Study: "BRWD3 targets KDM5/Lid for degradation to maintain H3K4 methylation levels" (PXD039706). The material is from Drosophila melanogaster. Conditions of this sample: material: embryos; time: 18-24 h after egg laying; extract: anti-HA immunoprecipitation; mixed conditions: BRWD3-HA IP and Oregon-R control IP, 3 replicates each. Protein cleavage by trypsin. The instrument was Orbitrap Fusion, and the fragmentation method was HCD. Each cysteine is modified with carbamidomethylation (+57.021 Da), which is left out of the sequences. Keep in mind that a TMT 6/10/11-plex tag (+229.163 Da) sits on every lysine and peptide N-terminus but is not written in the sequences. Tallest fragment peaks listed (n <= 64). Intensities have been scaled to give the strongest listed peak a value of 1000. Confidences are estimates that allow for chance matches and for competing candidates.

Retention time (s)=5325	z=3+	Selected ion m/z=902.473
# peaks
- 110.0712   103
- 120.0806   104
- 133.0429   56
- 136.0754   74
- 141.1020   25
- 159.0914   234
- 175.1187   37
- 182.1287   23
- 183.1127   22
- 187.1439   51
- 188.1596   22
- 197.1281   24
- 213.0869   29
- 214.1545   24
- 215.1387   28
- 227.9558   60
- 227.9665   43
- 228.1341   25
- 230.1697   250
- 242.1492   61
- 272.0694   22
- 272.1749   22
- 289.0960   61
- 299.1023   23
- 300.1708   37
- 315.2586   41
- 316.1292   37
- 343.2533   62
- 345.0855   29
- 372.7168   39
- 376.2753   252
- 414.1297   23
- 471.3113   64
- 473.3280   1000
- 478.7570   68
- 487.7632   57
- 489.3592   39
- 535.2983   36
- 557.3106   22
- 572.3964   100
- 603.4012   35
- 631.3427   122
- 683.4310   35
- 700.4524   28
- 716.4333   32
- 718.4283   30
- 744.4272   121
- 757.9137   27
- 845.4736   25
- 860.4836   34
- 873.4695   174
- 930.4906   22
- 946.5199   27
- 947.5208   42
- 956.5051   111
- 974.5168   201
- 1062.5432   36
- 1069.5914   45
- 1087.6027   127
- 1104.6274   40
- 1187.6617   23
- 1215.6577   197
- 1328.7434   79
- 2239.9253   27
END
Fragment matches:
y1 +K	376.2753
y2 +P	473.3280
y3 +V	572.3964
y4 +Q	700.4524
y5 +C	860.4836
y6 +S	947.5208
y7 +D	1062.5432
b1 +I	343.2533
b2 +Q	471.3113
b3 +C	631.3427
b4 +L	744.4272
b5 +E	873.4695
b6 +T	974.5168
b7 +L	1087.6027
b8 +Q	1215.6577
b9 +L	1328.7434
y4-17	683.4310
y6-17	930.4906
b6-18	956.5051
b7-18	1069.5914
a1	315.2586
a4	716.4333
a5	845.4736
a6	946.5199
a8	1187.6617
int. TL-28	187.1439
int. VP	197.1281
int. LQ-28	214.1545
int. TL	215.1387
int. QV	228.1341
int. LQ	242.1492
int. LW-28	272.1749
int. QC	289.0960
int. LW	300.1708
int. WE	316.1292
imm. C(cam)	133.0429
imm. W	159.0914
tag ion	230.1697
Potential peptides:
#1 IQCLETLQLWEDSCQVPK	0.99
Elemental formula: C113[13C]8H195N27[15N]2O36S2; Explained intensity: 79%; Backbone bonds with an ion: 16 of 17; Protein's organism: Drosophila melanogaster; Observed mass: 2704.397 Da; Order taken from the database: W10-E11